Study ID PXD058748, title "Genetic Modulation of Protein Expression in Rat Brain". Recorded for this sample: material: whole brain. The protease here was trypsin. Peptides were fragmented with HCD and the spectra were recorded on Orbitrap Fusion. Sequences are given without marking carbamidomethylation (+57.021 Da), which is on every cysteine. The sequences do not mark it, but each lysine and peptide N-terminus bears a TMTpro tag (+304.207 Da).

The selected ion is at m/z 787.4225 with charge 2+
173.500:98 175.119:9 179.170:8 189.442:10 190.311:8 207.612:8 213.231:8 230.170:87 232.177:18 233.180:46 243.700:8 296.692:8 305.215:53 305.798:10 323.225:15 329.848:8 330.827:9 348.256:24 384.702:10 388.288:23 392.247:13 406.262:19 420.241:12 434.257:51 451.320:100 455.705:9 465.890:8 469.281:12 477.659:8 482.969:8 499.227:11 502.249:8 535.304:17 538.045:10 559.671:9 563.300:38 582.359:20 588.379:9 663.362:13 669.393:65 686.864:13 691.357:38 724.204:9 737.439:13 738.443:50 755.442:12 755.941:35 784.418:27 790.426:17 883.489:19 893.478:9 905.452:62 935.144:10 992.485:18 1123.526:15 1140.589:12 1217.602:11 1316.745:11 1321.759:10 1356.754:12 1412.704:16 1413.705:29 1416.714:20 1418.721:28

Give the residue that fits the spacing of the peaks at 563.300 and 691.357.
The match is glutamine (Q): gap 128.057, residue mass 128.059.

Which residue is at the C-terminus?
It is lysine (K).

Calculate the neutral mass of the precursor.
Computed: 1572.830 Da. Method: (m/z − 1.00728) × 2.

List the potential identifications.
EEQVDSMK
Certainty: near certain, 99%
Next best: nothing close

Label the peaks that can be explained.
tag ion (305.215); a1 (406.262); b1 (434.257); y1 (451.320); a2 (535.304); b2 (563.300); y2 (582.359); a3 (663.362); y3 (669.393); b3 (691.357); y4 (784.418); b4 (790.426); y5 (883.489); b5 (905.452); b6 (992.485); b7 (1123.526); y7 (1140.589)

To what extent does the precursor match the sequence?
The theoretical value, m/z 787.4230, yields a relative error of -0.6 ppm.

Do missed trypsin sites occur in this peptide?
Missed sites: 0.

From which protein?
Kinectin 1 (Ktn1, A0A8I6A4W2), residues 875 to 882.